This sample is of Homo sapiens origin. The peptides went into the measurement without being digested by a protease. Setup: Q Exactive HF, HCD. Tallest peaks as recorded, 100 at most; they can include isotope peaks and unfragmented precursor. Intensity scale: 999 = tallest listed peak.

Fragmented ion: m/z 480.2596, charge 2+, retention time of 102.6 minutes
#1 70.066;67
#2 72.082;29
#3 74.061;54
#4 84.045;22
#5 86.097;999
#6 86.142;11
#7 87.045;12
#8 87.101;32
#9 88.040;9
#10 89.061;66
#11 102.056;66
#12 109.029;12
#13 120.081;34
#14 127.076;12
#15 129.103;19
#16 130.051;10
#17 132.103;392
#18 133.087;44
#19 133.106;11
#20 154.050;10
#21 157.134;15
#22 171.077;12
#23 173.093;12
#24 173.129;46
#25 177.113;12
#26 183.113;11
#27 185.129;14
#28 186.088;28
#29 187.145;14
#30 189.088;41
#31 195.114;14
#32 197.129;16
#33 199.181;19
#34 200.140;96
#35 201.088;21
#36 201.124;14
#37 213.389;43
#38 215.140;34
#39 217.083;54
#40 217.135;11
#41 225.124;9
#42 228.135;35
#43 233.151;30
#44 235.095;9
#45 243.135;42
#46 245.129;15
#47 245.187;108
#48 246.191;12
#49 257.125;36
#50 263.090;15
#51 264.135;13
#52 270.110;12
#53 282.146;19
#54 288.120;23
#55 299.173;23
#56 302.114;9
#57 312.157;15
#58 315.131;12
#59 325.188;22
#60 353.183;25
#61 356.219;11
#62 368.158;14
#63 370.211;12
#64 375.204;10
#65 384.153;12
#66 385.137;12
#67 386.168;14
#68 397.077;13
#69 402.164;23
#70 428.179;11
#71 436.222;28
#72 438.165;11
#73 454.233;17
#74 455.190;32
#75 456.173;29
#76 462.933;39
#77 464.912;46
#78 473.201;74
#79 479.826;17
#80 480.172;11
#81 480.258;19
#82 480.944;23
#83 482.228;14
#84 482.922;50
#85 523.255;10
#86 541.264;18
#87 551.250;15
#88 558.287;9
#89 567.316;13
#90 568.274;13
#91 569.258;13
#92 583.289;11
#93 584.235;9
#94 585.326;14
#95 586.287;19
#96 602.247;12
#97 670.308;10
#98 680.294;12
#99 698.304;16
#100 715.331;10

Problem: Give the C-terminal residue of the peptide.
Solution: L/I, that is, leucine or isoleucine.

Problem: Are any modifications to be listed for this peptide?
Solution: No, nothing to report.

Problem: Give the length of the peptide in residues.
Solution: Peptide length = 9 residues.

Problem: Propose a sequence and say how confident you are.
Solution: SEANALELL
Posterior probability: 0.99

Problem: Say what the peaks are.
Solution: y1 = 132.103; y2 = 245.187; b2 = 217.083; b3 = 288.120; b4 = 402.164; b5 = 473.201; b6 = 586.287; b7 = 715.331; y3-H2O = 356.219; b3-H2O = 270.110; b4-H2O = 384.153; b4-NH3 = 385.137; b5-H2O = 455.190; b5-NH3 = 456.173; b6-H2O = 568.274; b6-NH3 = 569.258; b7-NH3 = 698.304; a2 = 189.088; a6 = 558.287; precursor^2 = 480.258; internal AL-CO = 157.134; internal EA-CO = 173.093; internal AL = 185.129; internal AN = 186.088; internal EA = 201.088; internal LE-CO = 215.140; internal LE-H2O = 225.124; internal LE = 243.135; internal ANA = 257.125; internal NAL = 299.173; internal EAN = 315.131; internal ANAL = 370.211; internal EANA = 386.168; immonium E-H2O = 84.045; immonium L/I = 86.097; immonium E = 102.056; immonium L/I 13C = 87.101; y1 13C = 133.106; y2 13C = 246.191

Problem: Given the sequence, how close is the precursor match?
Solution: The computed m/z is 480.2558; the error is therefore +7.8 ppm.

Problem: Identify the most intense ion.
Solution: The peak at m/z 86.097 belongs to immonium L/I, i.e. the immonium ion of leucine or isoleucine.

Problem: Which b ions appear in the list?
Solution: b2, b3, b4, b5, b6 and b7.

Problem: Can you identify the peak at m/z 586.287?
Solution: m/z 586.287 represents b6, namely the first 6 residues (SEANAL), charge 1+.